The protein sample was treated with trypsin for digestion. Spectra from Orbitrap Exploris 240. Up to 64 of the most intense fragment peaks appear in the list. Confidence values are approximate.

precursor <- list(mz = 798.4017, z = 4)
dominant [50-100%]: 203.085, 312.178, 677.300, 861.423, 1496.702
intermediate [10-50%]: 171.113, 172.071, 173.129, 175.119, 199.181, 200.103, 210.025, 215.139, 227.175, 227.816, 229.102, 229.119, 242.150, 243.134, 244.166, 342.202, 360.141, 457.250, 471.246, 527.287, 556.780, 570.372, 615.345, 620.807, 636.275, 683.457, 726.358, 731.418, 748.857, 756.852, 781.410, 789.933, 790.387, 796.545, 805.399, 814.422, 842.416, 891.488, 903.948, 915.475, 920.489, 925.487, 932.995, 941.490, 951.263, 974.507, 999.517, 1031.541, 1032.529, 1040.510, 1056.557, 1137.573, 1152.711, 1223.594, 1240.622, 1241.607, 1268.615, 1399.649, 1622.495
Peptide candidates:
1. IQERPM[Oxidation]AVNGQVEILPMMYLALSYDHR: 99%
PTMs: oxidation on M6
Calculated monoisotopic mass: 3189.5773 Da
Error: +0.1 ppm
Matched intensity: 60%
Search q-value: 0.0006
Matched peaks:
175.12	y1+
312.18	y2+
677.30	y5+
790.39	y6+
861.42	y7+
974.51	y8+
1137.57	y9+
1268.62	y10+
1399.65	y11+
1496.70	y12+
748.86	y12++
805.40	y13++
242.15	b2+
527.29	b4+
842.42	b7+
941.49	b8+
471.25	b8++
556.78	b10++
1240.62	b11+
620.81	b11++
1223.59	b11-NH3+
726.36	b13-NH3++
814.42	a7+
171.11	int. AV
172.07	int. NG
199.18	int. IL-CO
215.14	int. EI-CO
227.18	int. IL
229.10	int. PM
229.12	int. VE
243.13	int. EI
342.20	int. VEI
360.14	int. PMM